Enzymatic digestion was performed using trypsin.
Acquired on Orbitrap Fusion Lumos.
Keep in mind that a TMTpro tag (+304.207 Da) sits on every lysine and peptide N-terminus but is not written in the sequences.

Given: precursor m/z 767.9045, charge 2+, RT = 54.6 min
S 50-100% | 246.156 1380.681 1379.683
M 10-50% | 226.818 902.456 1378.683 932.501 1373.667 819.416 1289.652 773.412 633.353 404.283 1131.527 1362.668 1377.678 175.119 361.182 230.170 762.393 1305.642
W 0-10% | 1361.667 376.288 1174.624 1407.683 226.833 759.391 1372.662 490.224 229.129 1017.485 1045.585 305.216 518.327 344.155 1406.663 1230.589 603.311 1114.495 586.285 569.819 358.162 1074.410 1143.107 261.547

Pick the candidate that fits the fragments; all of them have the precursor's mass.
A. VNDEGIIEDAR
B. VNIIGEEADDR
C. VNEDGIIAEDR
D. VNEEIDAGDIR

A - VNDEGIIEDAR. Count of matched b and y ions: 18 for A, 5 for B, 12 for C and 6 for D.

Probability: 99%
Marked peaks:
mz,ion
246.156,y2
902.456,y8
932.501,b6
819.416,b5
1289.652,b9
773.412,y7
633.353,b3
404.283,b1
1131.527,y10
175.119,y1
361.182,y3
762.393,b4
376.288,a1
1174.624,b8
759.391,precursor-NH3 2+
490.224,y4
229.129,y2-NH3
1017.485,y9
1045.585,b7
305.216,intact tag
518.327,b2
344.155,y3-NH3
603.311,y5
1114.495,y10-NH3
586.285,y5-NH3
358.162,internal-IED